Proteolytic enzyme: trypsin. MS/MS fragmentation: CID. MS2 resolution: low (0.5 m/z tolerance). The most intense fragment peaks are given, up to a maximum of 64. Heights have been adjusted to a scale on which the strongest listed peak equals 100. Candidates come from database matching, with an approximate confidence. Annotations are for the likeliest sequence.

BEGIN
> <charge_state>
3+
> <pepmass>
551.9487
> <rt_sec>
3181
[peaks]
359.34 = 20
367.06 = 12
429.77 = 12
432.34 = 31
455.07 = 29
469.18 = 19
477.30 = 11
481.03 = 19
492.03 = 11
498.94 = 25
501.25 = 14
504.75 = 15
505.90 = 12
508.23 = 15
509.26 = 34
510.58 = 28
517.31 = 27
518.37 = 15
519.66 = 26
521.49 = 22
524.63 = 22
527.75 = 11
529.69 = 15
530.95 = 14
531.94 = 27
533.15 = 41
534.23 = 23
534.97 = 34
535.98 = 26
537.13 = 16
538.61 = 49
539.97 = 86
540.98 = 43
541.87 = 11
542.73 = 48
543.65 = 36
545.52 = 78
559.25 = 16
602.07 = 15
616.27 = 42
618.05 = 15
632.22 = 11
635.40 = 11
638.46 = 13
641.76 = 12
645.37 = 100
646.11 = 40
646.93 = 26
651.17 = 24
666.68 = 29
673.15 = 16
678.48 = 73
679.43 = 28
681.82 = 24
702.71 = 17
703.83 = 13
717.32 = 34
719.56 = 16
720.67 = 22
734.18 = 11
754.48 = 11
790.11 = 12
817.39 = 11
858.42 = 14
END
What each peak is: 432.34 y4, 545.52 y5 +L, 616.27 y6 +A, 717.32 y7 +T, 359.34 y7^2, 754.48 b14^2, 501.25 b4-H2O
Peptide matches:
- YAHM(+15.99)VN(+0.98)GFTALALTK - likely
Observed mass: 1652.824 Da